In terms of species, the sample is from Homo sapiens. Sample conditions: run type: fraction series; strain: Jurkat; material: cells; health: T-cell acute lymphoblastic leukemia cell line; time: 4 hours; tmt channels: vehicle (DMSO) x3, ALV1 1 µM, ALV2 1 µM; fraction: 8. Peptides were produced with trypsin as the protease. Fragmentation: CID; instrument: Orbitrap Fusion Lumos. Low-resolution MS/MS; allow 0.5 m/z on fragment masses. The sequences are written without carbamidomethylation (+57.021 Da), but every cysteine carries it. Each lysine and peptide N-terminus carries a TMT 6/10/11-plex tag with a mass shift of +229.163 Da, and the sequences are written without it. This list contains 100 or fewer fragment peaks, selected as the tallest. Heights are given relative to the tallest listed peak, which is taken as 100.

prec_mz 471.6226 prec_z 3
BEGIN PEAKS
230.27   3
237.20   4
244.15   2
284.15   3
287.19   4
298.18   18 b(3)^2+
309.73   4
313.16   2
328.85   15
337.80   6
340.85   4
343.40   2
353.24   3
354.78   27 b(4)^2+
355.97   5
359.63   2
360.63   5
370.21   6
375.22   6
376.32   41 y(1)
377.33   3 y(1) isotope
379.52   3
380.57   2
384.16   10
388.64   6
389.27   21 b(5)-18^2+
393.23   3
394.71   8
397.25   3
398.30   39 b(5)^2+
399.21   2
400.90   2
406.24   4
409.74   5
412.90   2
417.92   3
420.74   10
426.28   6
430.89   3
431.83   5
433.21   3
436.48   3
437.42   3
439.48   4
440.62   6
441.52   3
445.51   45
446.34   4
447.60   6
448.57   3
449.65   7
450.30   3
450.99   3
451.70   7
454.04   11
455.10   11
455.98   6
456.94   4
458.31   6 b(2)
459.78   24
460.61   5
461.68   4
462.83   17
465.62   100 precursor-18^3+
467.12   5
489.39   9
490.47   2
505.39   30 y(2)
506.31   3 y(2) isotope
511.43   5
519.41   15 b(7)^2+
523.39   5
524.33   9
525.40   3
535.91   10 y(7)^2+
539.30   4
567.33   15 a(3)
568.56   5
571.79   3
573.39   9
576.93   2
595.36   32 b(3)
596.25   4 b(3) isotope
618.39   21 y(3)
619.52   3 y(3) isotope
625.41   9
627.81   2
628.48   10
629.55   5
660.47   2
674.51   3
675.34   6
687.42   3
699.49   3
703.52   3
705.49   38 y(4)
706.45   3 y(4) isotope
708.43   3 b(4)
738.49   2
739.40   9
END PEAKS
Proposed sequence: IDHLSIEK
Conf.: 99%
Mods: only the fixed ones | Formula: C58[13C]8H111N13[15N]2O18 | Theoretical neutral mass: 1411.8441 Da | Mass error: +1.4 ppm | Intensity explained: 49% | From protein: Mediator of RNA polymerase II transcription subunit 14 (MED14, O60244) | Taxon: Homo sapiens